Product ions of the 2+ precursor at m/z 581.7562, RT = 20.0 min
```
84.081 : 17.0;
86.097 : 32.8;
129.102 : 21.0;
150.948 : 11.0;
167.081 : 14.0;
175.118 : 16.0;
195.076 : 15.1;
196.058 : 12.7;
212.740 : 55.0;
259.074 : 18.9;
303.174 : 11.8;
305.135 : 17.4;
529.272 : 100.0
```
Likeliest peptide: EM(+15.99)IEDPEQR
Confidence: 0.90
Modified residues: oxidation on M2
Mass error: +0.6 ppm
Bonds covered: 3 of 8
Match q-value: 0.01
Observed mass: 1161.498 Da
Peak identities: L/I immonium at 86.097 | y1+ at 175.118 | b2-H2O+ at 259.074 | y2+ at 303.174 | y4+ at 529.272

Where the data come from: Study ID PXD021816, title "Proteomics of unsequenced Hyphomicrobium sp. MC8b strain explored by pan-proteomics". The sample analysed here came from Hyphomicrobium sp. MC8b. The sample: strain: MC8b; material: cells; medium: mineral minimal medium; time: exponential phase; genome: PRJEB40967. Digestion was done with trypsin. MS instrument: Q Exactive HF.